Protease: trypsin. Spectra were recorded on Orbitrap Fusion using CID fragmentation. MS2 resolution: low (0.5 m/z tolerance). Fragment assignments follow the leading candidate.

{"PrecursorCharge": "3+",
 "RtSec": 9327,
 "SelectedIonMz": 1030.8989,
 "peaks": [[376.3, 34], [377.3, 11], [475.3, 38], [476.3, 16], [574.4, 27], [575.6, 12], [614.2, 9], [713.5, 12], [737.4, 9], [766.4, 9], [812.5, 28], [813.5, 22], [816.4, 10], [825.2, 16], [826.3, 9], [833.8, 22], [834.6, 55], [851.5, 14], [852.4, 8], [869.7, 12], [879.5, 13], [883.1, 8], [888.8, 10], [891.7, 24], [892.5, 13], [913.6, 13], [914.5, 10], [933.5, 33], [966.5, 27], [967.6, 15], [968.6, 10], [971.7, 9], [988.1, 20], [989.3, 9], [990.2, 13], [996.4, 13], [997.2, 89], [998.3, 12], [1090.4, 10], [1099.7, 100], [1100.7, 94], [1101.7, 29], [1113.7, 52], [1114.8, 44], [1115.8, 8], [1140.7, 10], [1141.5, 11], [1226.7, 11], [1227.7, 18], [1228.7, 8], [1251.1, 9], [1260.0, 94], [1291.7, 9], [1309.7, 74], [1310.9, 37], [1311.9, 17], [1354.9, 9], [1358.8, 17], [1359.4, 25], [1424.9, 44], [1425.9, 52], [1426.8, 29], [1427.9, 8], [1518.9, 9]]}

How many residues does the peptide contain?
25 residues in total.

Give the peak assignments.
m/z 1099.7: b9
m/z 1309.7: b11
m/z 1113.7: y7
m/z 1114.8: y7 13C
m/z 1424.9: b12
m/z 475.3: y2
m/z 1310.9: b11 13C
m/z 376.3: y1
m/z 933.5: b17^2+
m/z 812.5: b6
m/z 966.5: y6
m/z 574.4: y3
m/z 891.7: y14^2+
m/z 476.3: y2 13C
m/z 967.6: y6 13C
m/z 851.5: y5
m/z 913.6: b7
m/z 996.4: y16^2+
m/z 575.6: y3 13C
m/z 713.5: b5
m/z 377.3: y1 13C
m/z 1226.7: y8
m/z 816.4: b14-18^2+
m/z 737.4: y4
m/z 1354.9: y10
m/z 1291.7: b11-18
m/z 852.4: y5 13C

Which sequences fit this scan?
1. (+229.16)-VGLDVVTGEPIDPQSGAIFDNYVVK(+229.16): 99%